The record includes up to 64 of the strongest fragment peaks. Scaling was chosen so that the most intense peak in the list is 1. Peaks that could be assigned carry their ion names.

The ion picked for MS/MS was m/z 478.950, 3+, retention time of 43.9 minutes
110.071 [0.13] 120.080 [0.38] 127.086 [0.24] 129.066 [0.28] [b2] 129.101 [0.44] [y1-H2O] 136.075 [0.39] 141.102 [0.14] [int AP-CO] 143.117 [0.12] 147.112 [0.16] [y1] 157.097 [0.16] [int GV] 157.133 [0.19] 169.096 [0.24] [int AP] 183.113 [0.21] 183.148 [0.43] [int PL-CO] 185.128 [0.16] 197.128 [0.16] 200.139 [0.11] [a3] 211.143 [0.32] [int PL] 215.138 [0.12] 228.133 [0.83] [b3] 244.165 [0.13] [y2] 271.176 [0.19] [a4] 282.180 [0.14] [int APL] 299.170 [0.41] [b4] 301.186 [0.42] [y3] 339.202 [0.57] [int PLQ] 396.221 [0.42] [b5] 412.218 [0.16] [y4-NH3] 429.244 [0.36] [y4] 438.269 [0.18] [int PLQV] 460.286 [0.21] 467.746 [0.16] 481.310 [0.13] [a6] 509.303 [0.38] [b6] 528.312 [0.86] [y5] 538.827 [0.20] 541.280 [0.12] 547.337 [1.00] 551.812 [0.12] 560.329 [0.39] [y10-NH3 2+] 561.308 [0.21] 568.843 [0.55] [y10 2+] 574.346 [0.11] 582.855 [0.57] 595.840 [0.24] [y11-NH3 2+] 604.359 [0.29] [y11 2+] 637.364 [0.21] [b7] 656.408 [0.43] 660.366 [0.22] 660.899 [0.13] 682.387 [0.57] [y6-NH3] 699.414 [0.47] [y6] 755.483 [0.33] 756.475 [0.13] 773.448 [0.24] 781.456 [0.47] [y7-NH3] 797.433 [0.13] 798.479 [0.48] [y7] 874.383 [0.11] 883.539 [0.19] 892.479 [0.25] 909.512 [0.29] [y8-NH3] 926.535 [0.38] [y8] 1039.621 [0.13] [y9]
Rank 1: AGVAPLQVK(carb)VQGPK
Confidence: fairly high, 90%
Other contenders: none found
Modified residues: carbamylation on K9
Matched intensity: 63%
Cleavages seen: 12 of 13
Protein's organism: Homo sapiens
Stretches of unproven order: A1-G2

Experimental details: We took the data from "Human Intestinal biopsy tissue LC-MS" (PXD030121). The sample was sourced from Homo sapiens. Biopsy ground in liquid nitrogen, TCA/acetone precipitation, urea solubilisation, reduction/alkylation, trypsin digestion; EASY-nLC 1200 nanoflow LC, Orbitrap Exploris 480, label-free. Conditions of this sample: material: colon biopsy tissue; clinical group: severe ulcerative colitis; treatment: none (no infliximab history). Peptides were generated by digestion with trypsin. Precursors were fragmented using HCD; instrument: Orbitrap Exploris 480.